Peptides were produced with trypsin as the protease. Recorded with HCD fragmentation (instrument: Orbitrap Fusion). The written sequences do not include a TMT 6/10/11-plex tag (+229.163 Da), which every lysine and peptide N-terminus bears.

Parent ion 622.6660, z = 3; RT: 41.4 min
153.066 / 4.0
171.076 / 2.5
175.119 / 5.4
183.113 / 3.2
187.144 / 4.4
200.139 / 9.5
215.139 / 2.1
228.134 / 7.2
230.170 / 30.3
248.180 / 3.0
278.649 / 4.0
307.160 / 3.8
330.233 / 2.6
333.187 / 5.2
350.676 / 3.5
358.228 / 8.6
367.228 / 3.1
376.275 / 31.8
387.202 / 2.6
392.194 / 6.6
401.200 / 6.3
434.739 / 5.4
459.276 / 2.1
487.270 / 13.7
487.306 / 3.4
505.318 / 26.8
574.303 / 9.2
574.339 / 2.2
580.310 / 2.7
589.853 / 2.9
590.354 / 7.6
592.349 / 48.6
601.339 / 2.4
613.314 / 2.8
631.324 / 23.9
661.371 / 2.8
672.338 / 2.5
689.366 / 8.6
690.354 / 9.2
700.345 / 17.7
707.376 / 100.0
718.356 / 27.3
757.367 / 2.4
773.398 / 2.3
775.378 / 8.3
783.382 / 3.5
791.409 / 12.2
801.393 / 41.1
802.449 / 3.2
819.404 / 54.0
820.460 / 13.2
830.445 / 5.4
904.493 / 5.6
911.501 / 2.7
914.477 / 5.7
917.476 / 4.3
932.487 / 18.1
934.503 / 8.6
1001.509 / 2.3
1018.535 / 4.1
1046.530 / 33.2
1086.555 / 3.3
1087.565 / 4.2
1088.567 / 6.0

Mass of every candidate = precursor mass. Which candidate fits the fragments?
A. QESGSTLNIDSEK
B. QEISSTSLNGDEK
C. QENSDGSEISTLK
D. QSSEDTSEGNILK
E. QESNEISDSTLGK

A

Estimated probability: 0.99
Fragment ions: 707.38 (y4), 819.40 (b6), 592.35 (y3), 801.39 (b6-H2O), 1046.53 (b8), 376.28 (y1), 230.17 (whole tag), 718.36 (b5), 505.32 (y2), 631.32 (b4), 932.49 (b7), 700.35 (b5-H2O), 487.27 (b2), 820.46 (y5), 791.41 (a6), 200.14 (int LN-CO), 574.30 (b3), 689.37 (y4-H2O), 358.23 (b1), 934.50 (y6), 228.13 (int LN), 914.48 (b7-H2O), 904.49 (a7), 187.14 (int TL-CO), 917.48 (y6-NH3), 1018.54 (a8), 487.31 (y2-H2O), 802.45 (y5-H2O), 613.31 (b4-H2O), 330.23 (a1), 574.34 (y3-H2O), 215.14 (int TL), 459.28 (a2)